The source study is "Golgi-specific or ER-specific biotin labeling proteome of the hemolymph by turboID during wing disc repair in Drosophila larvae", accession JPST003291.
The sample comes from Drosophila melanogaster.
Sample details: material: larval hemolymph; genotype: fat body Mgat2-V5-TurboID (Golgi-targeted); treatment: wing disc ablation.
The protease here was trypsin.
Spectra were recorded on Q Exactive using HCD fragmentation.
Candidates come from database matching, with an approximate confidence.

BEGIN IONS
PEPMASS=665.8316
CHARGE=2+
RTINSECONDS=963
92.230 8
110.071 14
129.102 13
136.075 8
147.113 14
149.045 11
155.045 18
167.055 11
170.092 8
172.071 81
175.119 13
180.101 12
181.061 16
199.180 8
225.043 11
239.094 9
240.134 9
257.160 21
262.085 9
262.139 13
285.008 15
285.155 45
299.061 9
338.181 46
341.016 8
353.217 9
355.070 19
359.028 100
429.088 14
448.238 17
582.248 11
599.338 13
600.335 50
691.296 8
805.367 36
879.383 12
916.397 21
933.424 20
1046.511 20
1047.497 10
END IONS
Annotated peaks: 129.102 y1-H2O, 147.113 y1, 155.045 b2-NH3, 172.071 b2, 257.160 a3, 262.139 y2, 285.155 b3, 448.238 y4, 805.367 y8, 916.397 y9-NH3, 933.424 y9, 1046.511 y10
First choice: GNIIQGNADSVDK, probability 0.99
Modified residues: none | Molecular formula: C54H91N17O22 | Matched intensity: 40% | Source protein: Larval serum protein 2 (Lsp2, Q24388) | Residues: 354-366 | Order not fixed by the main ion series: G1-N2, G6-D9, S10-V11